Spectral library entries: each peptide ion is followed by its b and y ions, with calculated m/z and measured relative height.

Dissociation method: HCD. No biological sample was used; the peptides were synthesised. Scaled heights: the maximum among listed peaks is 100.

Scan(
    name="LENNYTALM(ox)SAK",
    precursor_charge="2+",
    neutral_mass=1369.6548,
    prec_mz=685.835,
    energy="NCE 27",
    peak_mz=[1257.58, 1128.54, 1014.49, 900.45, 737.39, 636.34, 634.28, 565.30, 564.77, 507.75, 471.22, 452.22, 357.18, 305.18, 243.13, 218.15, 147.11],
    rel_int=[4, 46, 19, 43, 100, 40, 15, 24, 13, 3, 10, 20, 10, 12, 47, 5, 9],
    assignment=["y11", "y10", "y9", "y8", "y7", "y6", "b5", "y5", "y10²⁺", "y9²⁺", "b4", "y4", "b3", "y3", "b2", "y2", "y1"]
)

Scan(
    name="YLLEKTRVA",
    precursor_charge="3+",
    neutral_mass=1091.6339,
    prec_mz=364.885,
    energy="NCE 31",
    peak_mz=[816.49, 703.41, 574.37, 465.29, 446.27, 408.75, 352.21, 345.22, 287.69, 277.15, 189.12],
    rel_int=[16, 100, 76, 9, 53, 20, 4, 11, 8, 5, 3],
    assignment=["y7", "y6", "y5", "y8²⁺", "y4", "y7²⁺", "y6²⁺", "y3", "y5²⁺", "b2", "y2"]
)

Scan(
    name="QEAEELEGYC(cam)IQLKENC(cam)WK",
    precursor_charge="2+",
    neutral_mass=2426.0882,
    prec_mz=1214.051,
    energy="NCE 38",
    peak_mz=[1598.75, 1378.66, 1218.63, 1105.55, 977.49, 864.40, 864.40, 846.40, 736.31, 700.31, 607.27, 587.23, 493.22, 458.19, 333.19, 329.15, 258.11, 147.11],
    rel_int=[21, 12, 18, 25, 56, 100, 100, 7, 70, 9, 51, 28, 40, 22, 36, 52, 76, 10],
    assignment=["y12", "y10", "y9", "y8", "y7", "y6", "y13²⁺", "b14²⁺", "y5", "b6", "y4", "b5", "y3", "b4", "y2", "b3", "b2", "y1"]
)

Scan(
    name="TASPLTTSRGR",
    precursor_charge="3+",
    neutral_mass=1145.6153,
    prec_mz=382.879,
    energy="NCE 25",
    peak_mz=[790.45, 677.37, 576.32, 523.29, 487.77, 486.76, 475.27, 470.26, 458.25, 444.26, 395.73, 339.19, 288.66, 260.12, 232.14, 175.12, 173.09],
    rel_int=[1, 1, 1, 19, 100, 1, 1, 1, 1, 48, 8, 6, 1, 3, 1, 1, 17],
    assignment=["y7", "y6", "y5", "y10²⁺", "y9²⁺", "b10²⁺", "y4", "b5", "b9²⁺", "y8²⁺", "y7²⁺", "y6²⁺", "y5²⁺", "b3", "y2", "y1", "b2"]
)

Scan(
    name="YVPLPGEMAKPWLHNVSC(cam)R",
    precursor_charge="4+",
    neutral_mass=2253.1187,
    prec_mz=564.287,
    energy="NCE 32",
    peak_mz=[1367.70, 1296.66, 1168.57, 1071.52, 947.97, 891.43, 885.44, 842.91, 814.40, 772.35, 749.87, 685.35, 684.35, 664.67, 648.84, 635.29, 632.32, 594.62, 584.79, 562.27, 543.27, 536.26, 521.25, 500.25, 443.22, 422.18, 390.19, 386.68, 335.15, 263.14, 175.12],
    rel_int=[1, 1, 12, 1, 1, 35, 2, 11, 3, 6, 5, 1, 5, 2, 5, 9, 5, 100, 12, 4, 1, 1, 3, 1, 1, 4, 1, 6, 1, 11, 1],
    assignment=["y11", "y10", "y9", "y8", "y16²⁺", "y15²⁺", "y7", "y14²⁺", "y13²⁺", "y6", "y12²⁺", "b12²⁺", "y11²⁺", "y17³⁺", "y10²⁺", "y5", "y16³⁺", "y15³⁺", "y9²⁺", "y14³⁺", "y13³⁺", "y8²⁺", "y4", "y12³⁺", "y7²⁺", "y3", "y9³⁺", "y6²⁺", "y2", "b2", "y1"]
)

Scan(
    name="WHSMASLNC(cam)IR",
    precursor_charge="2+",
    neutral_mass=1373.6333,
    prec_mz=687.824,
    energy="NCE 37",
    peak_mz=[1188.56, 1051.50, 964.47, 833.43, 762.39, 675.36, 594.78, 562.28, 448.23, 411.18, 324.15, 288.20, 175.12],
    rel_int=[2, 100, 32, 21, 18, 5, 7, 4, 5, 8, 61, 1, 20],
    assignment=["y10", "y9", "y8", "y7", "y6", "y5", "y10²⁺", "y4", "y3", "b3", "b2", "y2", "y1"]
)

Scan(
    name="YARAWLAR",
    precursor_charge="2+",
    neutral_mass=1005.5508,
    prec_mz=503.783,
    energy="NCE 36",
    peak_mz=[832.45, 761.41, 648.33, 616.36, 545.32, 462.25, 422.25, 391.21, 386.73, 381.21, 359.24, 324.67, 246.16, 235.11, 175.12],
    rel_int=[24, 38, 32, 62, 32, 8, 7, 16, 8, 1, 16, 4, 12, 16, 100],
    assignment=["b7", "b6", "b5", "y5", "y4", "b4", "y7²⁺", "b3", "y6²⁺", "b6²⁺", "y3", "b5²⁺", "y2", "b2", "y1"]
)

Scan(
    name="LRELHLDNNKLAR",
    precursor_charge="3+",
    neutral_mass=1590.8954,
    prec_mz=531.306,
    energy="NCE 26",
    peak_mz=[991.53, 943.53, 877.49, 830.45, 715.42, 709.40, 673.88, 661.86, 649.38, 617.34, 601.38, 597.34, 553.29, 540.80, 496.27, 487.34, 472.27, 439.25, 415.73, 399.24, 359.24, 358.21, 325.19, 301.19, 246.16, 175.12],
    rel_int=[5, 18, 26, 61, 39, 15, 9, 11, 73, 30, 19, 18, 24, 12, 32, 20, 74, 100, 31, 18, 45, 51, 85, 7, 12, 78],
    assignment=["b8", "y8", "b7", "y7", "y6", "b12²⁺", "b11²⁺", "y11²⁺", "b5", "b10²⁺", "y5", "y10²⁺", "b9²⁺", "y9²⁺", "b8²⁺", "y4", "y8²⁺", "b7²⁺", "y7²⁺", "b3", "y3", "y6²⁺", "b5²⁺", "y5²⁺", "y2", "y1"]
)

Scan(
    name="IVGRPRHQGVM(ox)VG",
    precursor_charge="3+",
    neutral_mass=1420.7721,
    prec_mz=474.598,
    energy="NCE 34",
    peak_mz=[679.44, 654.85, 624.34, 605.32, 550.83, 501.29, 472.78, 426.28, 408.75, 340.22, 322.14, 213.16, 175.11],
    rel_int=[1, 4, 58, 4, 100, 50, 3, 2, 3, 1, 1, 4, 14],
    assignment=["b6", "y12²⁺", "b11²⁺", "y11²⁺", "b10²⁺", "b9²⁺", "b8²⁺", "b4", "b7²⁺", "b6²⁺", "y3", "b2", "y2"]
)

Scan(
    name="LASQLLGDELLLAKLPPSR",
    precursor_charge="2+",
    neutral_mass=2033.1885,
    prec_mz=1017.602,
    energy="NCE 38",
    peak_mz=[1634.98, 1521.90, 1408.82, 1351.79, 1236.77, 1107.72, 994.64, 927.48, 881.56, 768.47, 697.44, 626.39, 569.34, 513.30, 456.26, 400.22, 359.20, 185.13, 175.12],
    rel_int=[13, 31, 65, 10, 20, 18, 16, 4, 19, 22, 13, 4, 22, 15, 100, 20, 7, 23, 20],
    assignment=["y15", "y14", "y13", "y12", "y11", "y10", "y9", "b9", "y8", "y7", "y6", "b6", "y5", "b5", "y4", "b4", "y3", "b2", "y1"]
)

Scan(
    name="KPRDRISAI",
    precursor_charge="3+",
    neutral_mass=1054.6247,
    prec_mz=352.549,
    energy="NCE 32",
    peak_mz=[853.50, 674.38, 559.36, 497.28, 464.27, 462.77, 427.25, 415.75, 383.74, 327.20, 203.14, 132.10],
    rel_int=[1, 7, 4, 3, 100, 11, 12, 2, 3, 6, 4, 21],
    assignment=["b7", "y6", "y5", "b4", "y8²⁺", "b8²⁺", "b7²⁺", "y7²⁺", "b6²⁺", "b5²⁺", "y2", "y1"]
)